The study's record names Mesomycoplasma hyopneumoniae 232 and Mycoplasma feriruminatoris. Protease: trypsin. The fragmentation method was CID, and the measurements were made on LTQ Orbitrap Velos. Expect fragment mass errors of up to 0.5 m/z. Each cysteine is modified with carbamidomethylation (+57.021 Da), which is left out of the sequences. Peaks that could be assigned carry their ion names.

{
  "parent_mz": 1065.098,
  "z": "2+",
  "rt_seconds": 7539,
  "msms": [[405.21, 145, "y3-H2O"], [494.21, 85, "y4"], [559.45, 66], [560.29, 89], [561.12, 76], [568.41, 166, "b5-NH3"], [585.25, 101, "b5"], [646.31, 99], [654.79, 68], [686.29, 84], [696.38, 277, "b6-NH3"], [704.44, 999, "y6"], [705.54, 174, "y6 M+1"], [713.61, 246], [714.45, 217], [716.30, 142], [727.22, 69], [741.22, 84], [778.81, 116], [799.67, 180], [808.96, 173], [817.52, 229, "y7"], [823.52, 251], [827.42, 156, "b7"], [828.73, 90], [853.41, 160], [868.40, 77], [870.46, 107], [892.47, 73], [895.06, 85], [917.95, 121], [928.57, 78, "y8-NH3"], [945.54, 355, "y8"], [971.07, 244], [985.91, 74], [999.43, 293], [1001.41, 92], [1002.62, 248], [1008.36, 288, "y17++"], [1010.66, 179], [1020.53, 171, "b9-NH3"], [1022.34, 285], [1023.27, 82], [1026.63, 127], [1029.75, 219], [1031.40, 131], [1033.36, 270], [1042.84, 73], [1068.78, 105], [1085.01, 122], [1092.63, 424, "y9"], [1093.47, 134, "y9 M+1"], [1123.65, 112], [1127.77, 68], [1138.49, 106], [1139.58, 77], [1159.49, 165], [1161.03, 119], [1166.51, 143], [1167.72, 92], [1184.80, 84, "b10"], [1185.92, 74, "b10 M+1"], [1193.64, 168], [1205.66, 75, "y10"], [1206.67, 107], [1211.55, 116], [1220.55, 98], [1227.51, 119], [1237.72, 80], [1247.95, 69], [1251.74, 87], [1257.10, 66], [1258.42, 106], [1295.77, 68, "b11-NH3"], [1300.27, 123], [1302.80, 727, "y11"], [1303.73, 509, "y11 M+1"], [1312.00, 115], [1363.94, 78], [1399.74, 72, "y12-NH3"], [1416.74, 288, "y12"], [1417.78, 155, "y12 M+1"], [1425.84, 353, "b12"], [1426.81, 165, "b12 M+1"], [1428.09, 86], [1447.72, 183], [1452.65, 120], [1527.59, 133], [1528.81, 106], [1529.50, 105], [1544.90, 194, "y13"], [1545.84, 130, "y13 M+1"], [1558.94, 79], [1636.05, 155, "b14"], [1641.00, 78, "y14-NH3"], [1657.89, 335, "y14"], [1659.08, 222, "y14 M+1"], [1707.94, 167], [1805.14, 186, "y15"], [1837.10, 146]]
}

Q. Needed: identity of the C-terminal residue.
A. Lysine, i.e. K.

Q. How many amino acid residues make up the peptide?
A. Length: 18 residues.

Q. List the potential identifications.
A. NPLFLQNPIFQIPLAEFK
Confidence: very strong

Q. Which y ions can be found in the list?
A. y4, y6, y7, y8, y9, y10, y11, y12, y13, y14, y15 and y17.

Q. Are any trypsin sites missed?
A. Missed cleavages: none.